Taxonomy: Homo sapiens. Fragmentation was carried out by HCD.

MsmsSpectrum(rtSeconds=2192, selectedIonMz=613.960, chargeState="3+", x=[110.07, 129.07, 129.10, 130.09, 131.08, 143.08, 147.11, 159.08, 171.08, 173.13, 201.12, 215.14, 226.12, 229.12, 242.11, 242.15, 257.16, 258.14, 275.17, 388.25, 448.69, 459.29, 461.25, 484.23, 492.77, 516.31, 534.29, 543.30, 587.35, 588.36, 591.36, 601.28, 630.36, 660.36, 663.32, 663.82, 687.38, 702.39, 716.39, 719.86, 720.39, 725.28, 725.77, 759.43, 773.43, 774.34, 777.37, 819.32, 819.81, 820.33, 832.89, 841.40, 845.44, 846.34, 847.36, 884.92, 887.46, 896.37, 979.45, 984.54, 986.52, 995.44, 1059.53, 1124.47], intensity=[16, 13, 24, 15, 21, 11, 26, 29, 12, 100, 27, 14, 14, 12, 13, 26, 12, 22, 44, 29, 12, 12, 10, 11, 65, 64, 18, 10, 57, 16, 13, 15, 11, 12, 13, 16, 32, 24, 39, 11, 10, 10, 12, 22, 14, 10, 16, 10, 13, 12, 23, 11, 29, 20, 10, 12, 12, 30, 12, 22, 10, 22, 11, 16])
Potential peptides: {"ASQDLHEDVEEAGALQK": "almost certain, 99%"}
Mods: none | Formula: C76H122N22O31 | Calculated mass: 1838.8646 Da | Matched intensity: 54% | Bonds covered: 15 of 16 | Source protein: Rab proteins geranylgeranyltransferase component A 1 (CHM, P24386) | Organism: Homo sapiens | Residues whose order the peaks leave open: H6-E7
Explained peaks: 147.11 = y1; 275.17 = y2; 388.25 = y3; 459.29 = y4; 516.31 = y5; 587.35 = y6; 716.39 = y7; 845.44 = y8; 1059.53 = y10; 663.32 = y12²⁺; 719.86 = y13²⁺; 777.37 = y14²⁺; 841.40 = y15²⁺; 884.92 = y16²⁺; 159.08 = b2; 896.37 = b8; 448.69 = b8²⁺; 995.44 = b9; 1124.47 = b10; 129.10 = y1-H2O; 130.09 = y1-NH3; 257.16 = y2-H2O; 258.14 = y2-NH3; 832.89 = y15-NH3²⁺; 131.08 = a2; 129.07 = internal AG; 201.12 = internal DL-CO; 229.12 = internal DL; 242.15 = internal LQ; 110.07 = imm. H; 663.82 = y12²⁺ iso1